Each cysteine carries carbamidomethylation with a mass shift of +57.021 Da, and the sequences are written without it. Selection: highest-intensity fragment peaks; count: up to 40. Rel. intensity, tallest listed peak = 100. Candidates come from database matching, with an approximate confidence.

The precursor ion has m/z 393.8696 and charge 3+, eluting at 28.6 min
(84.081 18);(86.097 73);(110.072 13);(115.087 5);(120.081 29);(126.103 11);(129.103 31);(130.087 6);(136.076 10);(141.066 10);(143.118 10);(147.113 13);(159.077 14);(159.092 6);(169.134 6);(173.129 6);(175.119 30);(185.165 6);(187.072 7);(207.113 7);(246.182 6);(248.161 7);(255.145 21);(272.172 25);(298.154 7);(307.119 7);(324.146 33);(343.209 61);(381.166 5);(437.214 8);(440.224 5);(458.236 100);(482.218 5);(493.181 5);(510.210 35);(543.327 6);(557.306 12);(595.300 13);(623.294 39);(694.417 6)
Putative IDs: {"WHGEIVDAPR": 0.99}
PTMs: none
Formula: C53H78N16O15
Calculated mass: 1178.5833 Da
Mass error: +3.1 ppm
Backbone bonds with an ion: 8 of 9
Order not shown by the fragments: W1-H2
Identified fragments:
- imm(L/I), 86.097
- imm(H), 110.072
- internal-GE-28, 159.077
- imm(W), 159.092
- y1, 175.119
- internal-GE, 187.072
- y2-17, 255.145
- y2, 272.172
- b2, 324.146
- y3, 343.209
- b3, 381.166
- internal-HGEI, 437.214
- y4-18, 440.224
- y4, 458.236
- a4, 482.218
- b4, 510.210
- y5, 557.306
- a5, 595.300
- b5, 623.294

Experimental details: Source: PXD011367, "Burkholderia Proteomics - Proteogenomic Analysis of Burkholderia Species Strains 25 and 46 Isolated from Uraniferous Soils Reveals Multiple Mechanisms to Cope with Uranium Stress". The sample was obtained from Burkholderia sp. H5.7(2011). Sample details: strain: SRS-46; genome: SAMN08567954; material: cells; treatment: uranyl nitrate; dose: 1000 µM uranium; time: 1 day; medium: 4 M medium with 0.04% yeast extract. Proteolysis was carried out with trypsin. The instrument used was Q Exactive.